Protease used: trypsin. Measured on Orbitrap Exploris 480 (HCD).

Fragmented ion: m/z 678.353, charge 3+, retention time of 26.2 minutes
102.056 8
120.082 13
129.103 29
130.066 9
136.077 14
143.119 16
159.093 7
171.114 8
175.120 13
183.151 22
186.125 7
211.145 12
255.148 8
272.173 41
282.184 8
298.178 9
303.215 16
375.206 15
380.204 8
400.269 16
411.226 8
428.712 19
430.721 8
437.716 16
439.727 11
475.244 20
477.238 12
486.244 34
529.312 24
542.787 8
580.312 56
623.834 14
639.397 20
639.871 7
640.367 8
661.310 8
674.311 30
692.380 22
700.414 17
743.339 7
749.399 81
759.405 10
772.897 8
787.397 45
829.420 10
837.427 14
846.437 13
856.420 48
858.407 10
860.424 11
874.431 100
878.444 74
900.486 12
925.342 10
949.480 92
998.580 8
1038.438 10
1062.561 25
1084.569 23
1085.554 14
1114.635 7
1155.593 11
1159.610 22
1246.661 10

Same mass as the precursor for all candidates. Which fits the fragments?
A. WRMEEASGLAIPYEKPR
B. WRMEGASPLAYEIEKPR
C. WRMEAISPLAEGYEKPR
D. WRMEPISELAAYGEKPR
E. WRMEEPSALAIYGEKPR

Answer: C

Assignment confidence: 98%
Ions assigned: immonium E = 102.056 | immonium Y = 136.077 | immonium W = 159.093 | y1+ = 175.120 | int(PL-CO) = 183.151 | int(PL) = 211.145 | y2-NH3+ = 255.148 | y2+ = 272.173 | int(PLA) = 282.184 | int(ISP) = 298.178 | y6++ = 375.206 | y3+ = 400.269 | int(PLAE) = 411.226 | b7-H2O++ = 428.712 | y7-H2O++ = 430.721 | b7++ = 437.716 | y7++ = 439.727 | y8++ = 475.244 | b8-H2O++ = 477.238 | b8++ = 486.244 | y4+ = 529.312 | b9++ = 542.787 | y10++ = 580.312 | y11++ = 623.834 | b5+ = 674.311 | y5+ = 692.380 | y6+ = 749.399 | a6+ = 759.405 | b6+ = 787.397 | y15-NH3++ = 837.427 | a7+ = 846.437 | b7-H2O+ = 856.420 | y7-H2O+ = 860.424 | b7+ = 874.431 | y7+ = 878.444 | y8+ = 949.480 | y9+ = 1062.561 | b9+ = 1084.569 | b10+ = 1155.593 | y10+ = 1159.610 | y11+ = 1246.661